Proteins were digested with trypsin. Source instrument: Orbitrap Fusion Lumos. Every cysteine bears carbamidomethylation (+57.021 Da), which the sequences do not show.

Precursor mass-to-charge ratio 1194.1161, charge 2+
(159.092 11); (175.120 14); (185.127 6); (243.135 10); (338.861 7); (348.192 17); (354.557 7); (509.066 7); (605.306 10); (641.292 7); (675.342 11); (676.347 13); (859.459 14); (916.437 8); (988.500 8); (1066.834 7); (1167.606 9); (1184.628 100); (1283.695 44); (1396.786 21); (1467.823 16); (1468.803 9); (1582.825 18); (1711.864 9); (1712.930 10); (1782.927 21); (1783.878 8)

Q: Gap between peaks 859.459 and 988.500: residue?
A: Measured gap 129.041 versus residue mass 129.043: a match to glutamate (E).

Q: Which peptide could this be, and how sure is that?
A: ALYAWAEDAIVPVEAIGSNIER 0.99

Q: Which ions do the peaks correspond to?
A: 159.092 = imm W; 175.120 = y1; 185.127 = b2; 243.135 = internal IE; 348.192 = b3; 605.306 = b5; 675.342 = y6; 676.347 = b6; 859.459 = y8; 988.500 = y9; 1167.606 = y11-17; 1184.628 = y11; 1283.695 = y12; 1396.786 = y13; 1467.823 = y14; 1582.825 = y15; 1711.864 = y16; 1782.927 = y17